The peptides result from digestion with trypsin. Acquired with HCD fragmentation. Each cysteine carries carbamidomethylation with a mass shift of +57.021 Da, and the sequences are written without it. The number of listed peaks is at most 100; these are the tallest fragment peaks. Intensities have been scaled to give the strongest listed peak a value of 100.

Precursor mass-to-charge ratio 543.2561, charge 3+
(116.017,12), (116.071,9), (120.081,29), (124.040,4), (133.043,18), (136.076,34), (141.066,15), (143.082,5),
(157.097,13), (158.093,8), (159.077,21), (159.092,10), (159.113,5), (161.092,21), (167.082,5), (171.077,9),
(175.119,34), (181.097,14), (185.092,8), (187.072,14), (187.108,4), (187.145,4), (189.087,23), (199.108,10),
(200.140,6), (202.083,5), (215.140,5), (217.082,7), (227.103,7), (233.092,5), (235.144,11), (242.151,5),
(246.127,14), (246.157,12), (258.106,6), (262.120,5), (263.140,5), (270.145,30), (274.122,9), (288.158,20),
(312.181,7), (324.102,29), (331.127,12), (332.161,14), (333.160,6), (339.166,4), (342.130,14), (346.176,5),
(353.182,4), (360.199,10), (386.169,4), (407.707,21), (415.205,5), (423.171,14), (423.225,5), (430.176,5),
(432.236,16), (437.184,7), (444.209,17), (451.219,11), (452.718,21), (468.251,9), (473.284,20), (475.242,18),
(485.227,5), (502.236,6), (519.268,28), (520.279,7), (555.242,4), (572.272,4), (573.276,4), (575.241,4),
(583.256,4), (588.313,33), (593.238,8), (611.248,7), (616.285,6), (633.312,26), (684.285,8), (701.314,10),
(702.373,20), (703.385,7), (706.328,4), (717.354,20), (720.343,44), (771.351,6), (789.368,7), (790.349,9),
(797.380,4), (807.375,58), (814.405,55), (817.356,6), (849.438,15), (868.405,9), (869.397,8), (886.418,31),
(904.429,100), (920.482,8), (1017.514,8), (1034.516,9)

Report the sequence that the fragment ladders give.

The neutral mass calculated from the precursor m/z 543.2561 and charge 3+ is 1626.746 Da.

y-ion series, C-terminus onward, starting at 19.018 (water plus a proton):
y1 175.119: +156.101 = R
y2 246.157: +71.038 = A
y3 432.236: +186.079 = W
y4 519.268: +87.032 = S
y5 633.312: +114.044 = N
y6 720.343: +87.031 = S
y7 807.375: +87.032 = S
y8 904.429: +97.054 = P
y9 1017.514: +113.085 = L/I
From the last y ion to the intact peptide (MH+): 610.24 = a gap of unknown composition

The b series goes from the N-terminus, and its starting value is a proton (1.007):
b2 189.087: +188.080 = a gap that may be G + M, or S + T (this step gives no order)
b3 288.158: +99.071 = V
b4 451.219: +163.061 = Y
b5 611.248: +160.029 = C(+57.02)

The steps fix [gap 188.080]VYCLPSSNSWAR, where a mass stands for residues that they leave open. L stands for leucine or isoleucine, which have the same mass.

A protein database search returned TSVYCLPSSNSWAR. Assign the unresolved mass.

188.080 = TS (calculated 188.080)
Peptide mass: 1626.746 Da (calculated).

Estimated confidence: confident
What each peak is:
mz,ion
133.043,imm C(cam)
136.076,imm Y
157.097,int(PS-CO)
158.093,y1-NH3
159.092,imm W
159.113,int(SV-CO)
161.092,a2
167.082,int(PS-H2O)
171.077,b2-H2O
175.119,y1
185.092,int(PS)
187.108,int(SV)
189.087,b2
202.083,int(SN)
235.144,int(VY-CO)
246.127,int(CL-CO)
246.157,y2
263.140,int(VY)
270.145,b3-H2O
274.122,int(CL)
288.158,b3
324.102,int(YC)
386.169,int(PSSN)
415.205,y3-NH3
423.171,int(VYC)
423.225,a4
432.236,y3
437.184,int(YCL)
444.209,y8-NH3^2
451.219,b4
452.718,y8^2
519.268,y4
583.256,a5
593.238,b5-H2O
611.248,b5
616.285,y5-NH3
633.312,y5
706.328,b6-H2O
720.343,y6
789.368,y7-H2O
790.349,y7-NH3
807.375,y7
886.418,y8-H2O
904.429,y8
1017.514,y9